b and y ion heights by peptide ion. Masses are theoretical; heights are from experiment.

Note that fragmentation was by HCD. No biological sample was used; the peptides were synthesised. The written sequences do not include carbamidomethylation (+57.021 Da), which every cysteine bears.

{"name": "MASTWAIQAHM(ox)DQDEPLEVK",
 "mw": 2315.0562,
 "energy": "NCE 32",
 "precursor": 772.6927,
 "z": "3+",
 "peaks": {"147.113": [0.440, "y1"], "203.085": [0.880, "b2"], "246.181": [0.820, "y2"], "290.117": [0.350, "b3"], "375.224": [0.210, "y3"], "585.361": [1.000, "y5"], "678.809": [0.300, "y11^2+"], "714.403": [0.370, "y6"], "778.357": [0.170, "y13^2+"], "829.430": [0.220, "y7"], "834.898": [0.560, "y14^2+"], "870.417": [0.520, "y15^2+"], "957.489": [0.130, "y8"], "963.457": [0.230, "y16^2+"], "1013.981": [0.220, "y17^2+"], "1057.497": [0.410, "y18^2+"], "1072.516": [0.250, "y9"], "1093.015": [0.110, "y19^2+"], "1219.551": [0.240, "y10"], "1356.610": [0.250, "y11"]}}

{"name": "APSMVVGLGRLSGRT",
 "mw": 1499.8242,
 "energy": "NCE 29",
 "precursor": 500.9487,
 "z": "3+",
 "peaks": {"120.066": [0.030, "y1"], "169.097": [0.110, "b2"], "256.129": [0.040, "b3"], "373.717": [0.010, "y7^2+"], "387.170": [0.010, "b4"], "430.259": [0.010, "y8^2+"], "458.770": [0.160, "y9^2+"], "486.238": [0.010, "b5"], "508.304": [0.330, "y10^2+"], "533.304": [0.010, "y5"], "557.838": [0.330, "y11^2+"], "623.358": [0.320, "y12^2+"], "666.874": [1.000, "y13^2+"], "715.401": [0.110, "y14^2+"]}}

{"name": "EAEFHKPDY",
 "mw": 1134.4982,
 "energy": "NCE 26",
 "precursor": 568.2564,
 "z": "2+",
 "peaks": {"182.081": [0.520, "y1"], "201.087": [0.060, "b2"], "297.108": [0.030, "y2"], "330.130": [0.070, "b3"], "394.161": [0.120, "y3"], "403.695": [0.060, "y6^2+"], "503.735": [0.140, "y8^2+"], "522.256": [0.150, "y4"], "614.257": [0.060, "b5"], "659.315": [0.160, "y5"], "742.352": [0.080, "b6"], "806.383": [0.120, "y6"], "935.426": [0.070, "y7"], "1006.463": [1.000, "y8"]}}

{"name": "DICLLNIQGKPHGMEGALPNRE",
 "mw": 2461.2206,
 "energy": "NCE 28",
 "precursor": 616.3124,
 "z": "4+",
 "peaks": {"148.060": [0.100, "y1"], "229.118": [0.120, "b2"], "258.132": [0.300, "y4^2+"], "304.162": [0.150, "y2"], "314.674": [0.050, "y5^2+"], "389.149": [0.110, "b3"], "418.204": [0.050, "y3"], "502.233": [0.060, "b4"], "515.257": [1.000, "y4"], "578.313": [0.050, "b10^2+"], "578.630": [0.020, "y16^3+"], "588.624": [0.020, "b16^3+"], "615.317": [0.050, "b5"], "628.341": [0.050, "y5"], "654.339": [0.140, "y18^3+"], "692.034": [0.170, "y19^3+"], "695.369": [0.010, "b12^2+"], "699.378": [0.010, "y6"], "729.360": [0.050, "b6"], "745.377": [0.660, "y20^3+"], "746.870": [0.090, "y14^2+"], "756.400": [0.030, "y7"], "789.400": [0.020, "b14^2+"], "810.899": [0.080, "y15^2+"], "842.444": [0.040, "b7"], "853.921": [0.020, "b15^2+"], "867.441": [0.050, "y16^2+"], "882.432": [0.100, "b16^2+"], "885.442": [0.020, "y8"], "917.951": [0.500, "b17^2+"], "924.463": [0.070, "y17^2+"], "974.493": [0.030, "b18^2+"], "981.005": [0.040, "y18^2+"], "1073.504": [0.010, "y10"]}}

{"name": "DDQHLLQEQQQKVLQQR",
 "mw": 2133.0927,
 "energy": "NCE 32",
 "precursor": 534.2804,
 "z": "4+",
 "peaks": {"175.119": [0.262, "y1"], "231.061": [0.167, "b2"], "272.664": [0.024, "y4^2+"], "303.178": [0.286, "y2"], "361.677": [0.095, "b6^2+"], "386.245": [0.119, "y6^2+"], "425.706": [0.119, "b7^2+"], "431.236": [0.667, "y3"], "450.275": [0.095, "y7^2+"], "490.228": [0.048, "b8^2+"], "496.179": [0.476, "b4"], "514.304": [0.214, "y8^2+"], "544.320": [1.000, "y4"], "578.333": [0.381, "y9^2+"], "592.667": [0.095, "y14^3+"], "609.263": [0.976, "b5"], "635.354": [0.238, "y15^3+"], "642.855": [0.857, "y10^2+"], "643.389": [0.952, "y5"], "673.696": [0.071, "y16^3+"], "706.884": [0.428, "y11^2+"], "722.347": [0.643, "b6"], "763.426": [0.143, "y12^2+"], "771.484": [0.310, "y6"], "795.897": [0.048, "b13^2+"], "819.968": [0.095, "y13^2+"], "850.405": [0.214, "b7"], "852.439": [0.071, "b14^2+"], "899.542": [0.167, "y7"], "979.448": [0.071, "b8"], "1027.601": [0.071, "y8"], "1107.506": [0.024, "b9"]}}

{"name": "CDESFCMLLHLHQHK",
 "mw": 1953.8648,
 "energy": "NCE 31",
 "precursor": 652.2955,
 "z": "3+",
 "peaks": {"147.113": [0.130, "y1"], "276.065": [0.580, "b2"], "284.172": [0.240, "y2"], "400.220": [0.060, "y6^2+"], "405.107": [0.330, "b3"], "412.230": [0.070, "y3"], "456.762": [0.040, "y7^2+"], "513.304": [0.050, "y8^2+"], "549.289": [0.250, "y4"], "578.824": [0.150, "y9^2+"], "658.839": [0.570, "y10^2+"], "662.373": [0.260, "y5"], "732.374": [0.600, "y11^2+"], "775.890": [1.000, "y12^2+"], "799.432": [0.460, "y6"], "840.411": [0.910, "y13^2+"], "897.924": [0.450, "y14^2+"], "912.516": [0.230, "y7"], "1025.600": [0.130, "y8"], "1156.641": [0.050, "y9"]}}